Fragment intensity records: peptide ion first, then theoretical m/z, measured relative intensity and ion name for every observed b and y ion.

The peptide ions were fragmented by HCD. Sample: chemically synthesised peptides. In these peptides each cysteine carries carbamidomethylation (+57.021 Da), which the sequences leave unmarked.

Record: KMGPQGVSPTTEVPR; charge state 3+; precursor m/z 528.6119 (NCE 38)
175.119 270 y1
186.124 50 y3++
260.143 60 b2
271.641 30 b5++
272.172 430 y2
301.169 10 y5++
317.164 70 b3
371.240 609 y3
393.202 20 b8++
400.219 180 y7++
492.253 10 b10++
500.283 460 y4
542.276 140 b5
599.297 470 b6
601.330 999 y5
698.365 240 b7
702.378 679 y6
785.397 270 b8
799.431 549 y7
886.463 220 y8
1042.553 20 y10

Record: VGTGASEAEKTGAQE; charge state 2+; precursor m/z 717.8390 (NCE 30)
148.060 70 y1
157.097 170 b2
258.145 150 b3
276.119 250 y2
315.166 50 b4
347.156 50 y3
386.203 180 b5
404.178 30 y4
505.225 150 y5
580.283 60 b13++
602.278 50 b7
633.320 380 y6
639.794 100 y13++
644.312 90 b14++
668.305 90 y14++
673.315 90 b8
762.363 370 y7
802.358 110 b9
833.400 699 y8
962.443 380 y9
1031.500 150 b11
1049.475 999 y10
1088.522 60 b12
1120.512 190 y11
1159.559 230 b13
1177.533 310 y12
1278.581 50 y13
1335.602 50 y14

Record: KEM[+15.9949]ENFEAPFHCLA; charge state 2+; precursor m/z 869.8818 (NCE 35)
203.139 73 y2
258.145 195 b2
363.170 341 y3
405.180 158 b3
462.692 158 b7++
498.211 98 b8++
500.229 999 y4
534.223 110 b4
647.297 122 y5
648.266 195 b5
688.801 341 b11++
744.350 963 y6
768.816 110 b12++
815.387 463 y7
924.377 268 b7
944.429 146 y8
995.414 743 b8
1091.498 98 y9
1092.467 110 b9
1239.535 487 b10

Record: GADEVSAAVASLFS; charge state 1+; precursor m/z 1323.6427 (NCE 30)
244.093 70 b3
253.118 60 y2
373.135 200 b4
472.204 310 b5
559.236 140 b6
630.273 420 b7
701.310 999 b8
800.378 719 b9
871.416 260 b10
958.448 100 b11

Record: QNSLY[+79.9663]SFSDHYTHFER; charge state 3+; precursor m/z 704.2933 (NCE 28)
175.119 130 y1
243.109 100 b2
304.162 70 y2
451.230 50 y3
495.233 180 y7++
552.747 40 y8++
588.289 150 y4
596.263 190 y9++
669.797 190 y10++
689.337 270 y5
713.313 599 y11++
834.828 999 y12++
852.400 230 y6
891.370 270 y13++
934.886 430 y14++
989.459 50 y7
991.907 100 y15++

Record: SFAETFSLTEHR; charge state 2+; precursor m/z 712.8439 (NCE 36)
175.119 380 y1
235.108 999 b2
306.145 350 b3
312.178 539 y2
371.696 20 y6++
435.187 50 b4
441.220 100 y3
445.230 20 y7++
495.754 30 y8++
536.235 30 b5
542.268 340 y4
560.275 20 y9++
595.794 10 y10++
655.352 240 y5
742.384 659 y6
889.453 539 y7
990.500 589 y8
1119.543 290 y9
1190.580 350 y10

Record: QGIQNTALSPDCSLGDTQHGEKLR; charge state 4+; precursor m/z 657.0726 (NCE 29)
175.119 80 y1
186.087 20 b2
288.203 20 y2
299.171 60 b3
370.214 50 y6++
416.298 50 y3
434.243 10 y7++
484.767 120 y8++
500.912 20 y13+++
541.273 50 b5
542.281 40 y9++
545.341 20 y4
570.791 250 y10++
571.606 899 y15+++
600.616 290 y16+++
602.362 160 y5
627.333 160 y11++
638.311 20 y17+++
642.321 100 b6
670.849 270 y12++
713.358 280 b7
739.421 90 y6
750.865 330 y13++
808.378 310 y14++
826.442 90 b8
856.905 999 y15++
867.480 40 y7
900.421 390 y16++
913.474 50 b9
956.963 150 y17++
968.527 110 y8
992.481 40 y18++
1083.554 20 y9
1140.576 100 y10
1253.660 20 y11
1340.692 20 y12

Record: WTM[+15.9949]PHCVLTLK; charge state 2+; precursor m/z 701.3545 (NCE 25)
147.113 220 y1
260.197 140 y2
288.134 80 b2
361.245 100 y3
435.170 170 b3
435.747 120 y7++
474.329 30 y4
484.273 130 y8++
557.791 460 y9++
573.397 20 y5
608.315 260 y10++
628.302 60 b10++
733.428 70 y6
870.487 40 y7
967.539 999 y8
1041.464 30 b8
1114.575 140 y9
1142.512 60 b9
1255.596 90 b10

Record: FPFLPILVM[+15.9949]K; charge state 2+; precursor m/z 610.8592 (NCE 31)
147.113 50 y1
245.128 589 b2
294.148 160 y2
358.722 100 y6++
392.197 310 b3
393.217 110 y3
415.264 30 y7++
505.281 130 b4
506.301 100 y4
537.325 360 y9++
619.385 10 y5
715.418 20 b6
716.438 999 y6
828.502 30 b7
829.522 220 y7
927.570 30 b8
976.590 250 y8
1073.643 50 y9
1074.606 20 b9

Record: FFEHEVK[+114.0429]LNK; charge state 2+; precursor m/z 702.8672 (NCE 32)
147.113 609 y1
261.156 999 y2
295.144 589 b2
374.240 490 y3
491.277 919 y7++
555.799 450 y8++
561.246 230 b4
572.793 170 b8++
616.378 569 y4
629.333 480 y9++
690.288 679 b5
715.446 609 y5
789.357 739 b6
844.489 809 y6
981.548 629 y7
1031.495 669 b7
1110.590 549 y8
1144.579 310 b8
1258.621 150 b9